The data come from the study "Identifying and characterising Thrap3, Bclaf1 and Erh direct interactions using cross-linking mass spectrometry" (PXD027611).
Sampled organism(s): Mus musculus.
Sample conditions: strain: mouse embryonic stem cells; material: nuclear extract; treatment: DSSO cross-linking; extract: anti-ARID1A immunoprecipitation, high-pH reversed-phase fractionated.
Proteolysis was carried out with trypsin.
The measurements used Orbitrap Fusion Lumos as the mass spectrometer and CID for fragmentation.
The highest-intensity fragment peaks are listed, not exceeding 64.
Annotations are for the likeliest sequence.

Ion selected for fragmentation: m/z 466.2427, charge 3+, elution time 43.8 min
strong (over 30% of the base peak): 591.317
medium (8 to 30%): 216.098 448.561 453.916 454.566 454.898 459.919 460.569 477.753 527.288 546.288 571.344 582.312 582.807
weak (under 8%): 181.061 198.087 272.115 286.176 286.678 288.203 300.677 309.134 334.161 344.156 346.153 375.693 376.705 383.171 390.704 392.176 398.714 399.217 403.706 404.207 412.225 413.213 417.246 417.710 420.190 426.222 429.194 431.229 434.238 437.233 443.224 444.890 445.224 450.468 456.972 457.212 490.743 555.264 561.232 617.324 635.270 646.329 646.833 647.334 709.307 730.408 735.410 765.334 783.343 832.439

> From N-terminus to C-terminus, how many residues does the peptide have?
12 residues long.

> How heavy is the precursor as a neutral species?
1395.706 Da, where the mass equals 3 times (m/z − 1.00728).

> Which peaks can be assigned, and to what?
{"b2-H2O": 198.087, "b2": 216.098, "y2": 288.203, "b6++": 334.161, "b3": 344.156, "b7++": 390.704, "y3": 417.246, "b8-NH3++": 417.710, "b8++": 426.222, "y7++": 434.238, "y11+++": 437.233, "b4": 443.224, "prec-NH3+++": 460.569, "y8++": 477.753, "b9++": 490.743, "y9++": 527.288, "y4": 546.288, "b10++": 555.264, "y10-H2O++": 582.312, "y10-NH3++": 582.807, "y10++": 591.317, "y5": 617.324, "y11-NH3++": 646.833, "y11-NH3++ 13C": 647.334, "y6": 730.408}

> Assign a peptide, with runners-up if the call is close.
SQQVSHLAEELR, probability 99%